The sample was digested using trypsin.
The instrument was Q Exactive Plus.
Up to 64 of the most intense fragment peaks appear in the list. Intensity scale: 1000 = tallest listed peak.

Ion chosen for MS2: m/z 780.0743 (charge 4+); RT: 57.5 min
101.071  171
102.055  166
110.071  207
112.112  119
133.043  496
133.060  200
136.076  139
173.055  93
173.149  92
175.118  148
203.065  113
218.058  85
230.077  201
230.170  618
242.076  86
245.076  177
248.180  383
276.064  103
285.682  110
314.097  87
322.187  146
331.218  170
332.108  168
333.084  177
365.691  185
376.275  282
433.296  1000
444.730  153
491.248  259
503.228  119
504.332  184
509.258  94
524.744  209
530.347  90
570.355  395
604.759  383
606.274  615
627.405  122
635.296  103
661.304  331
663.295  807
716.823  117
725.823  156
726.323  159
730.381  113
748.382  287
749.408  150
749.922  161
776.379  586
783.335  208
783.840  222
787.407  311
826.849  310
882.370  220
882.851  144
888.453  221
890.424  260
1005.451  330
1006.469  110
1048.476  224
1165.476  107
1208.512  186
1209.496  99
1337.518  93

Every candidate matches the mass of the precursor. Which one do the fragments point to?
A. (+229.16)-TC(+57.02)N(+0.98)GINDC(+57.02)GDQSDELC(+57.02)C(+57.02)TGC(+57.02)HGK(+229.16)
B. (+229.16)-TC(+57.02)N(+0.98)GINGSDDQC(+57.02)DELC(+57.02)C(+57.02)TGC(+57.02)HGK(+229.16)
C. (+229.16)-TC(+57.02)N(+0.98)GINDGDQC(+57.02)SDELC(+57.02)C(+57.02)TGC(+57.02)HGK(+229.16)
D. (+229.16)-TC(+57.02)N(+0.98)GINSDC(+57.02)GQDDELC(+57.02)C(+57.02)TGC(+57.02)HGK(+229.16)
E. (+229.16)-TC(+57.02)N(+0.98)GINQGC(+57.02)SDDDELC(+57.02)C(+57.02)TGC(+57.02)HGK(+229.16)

Answer A: (+229.16)-TC(+57.02)N(+0.98)GINDC(+57.02)GDQSDELC(+57.02)C(+57.02)TGC(+57.02)HGK(+229.16). How many b and y ions match? 26 for A, 22 for B, 24 for C, 22 for D and 22 for E.

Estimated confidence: 0.99
Annotated peaks:
y2: 433.296
b4: 663.295
tag ion: 230.170
b3: 606.274
b5: 776.379
Imm-C(cam): 133.043
y3: 570.355
y8^2: 604.759
y9^2: 661.304
b7: 1005.451
y5: 787.407
y12^2: 826.849
a5: 748.382
y1: 376.275
b6: 890.424
b2: 491.248
y7: 1048.476
y11^2 13C: 783.840
y6: 888.453
y13-NH3^2: 882.370
y7^2: 524.744
y11^2: 783.335
Imm-H: 110.071
int. ND: 230.077
y8: 1208.512
y4^2: 365.691
int. DE: 245.076
int. C(+57.02)N(+0.98)G: 333.084
Imm-Q: 101.071
b1: 331.218
int. SDE: 332.108
Imm-E: 102.055
y10^2 13C: 726.323
y10^2: 725.823
y6^2: 444.730
y10-H2O^2: 716.823
y4: 730.381
int. SD: 203.065
y3^2: 285.682
b8: 1165.476
int. C(+57.02)N(+0.98): 276.064
a4: 635.296
b10: 1337.518
int. N(+0.98)G: 173.055
int. SDE-H2O: 314.097
int. C(+57.02)G: 218.058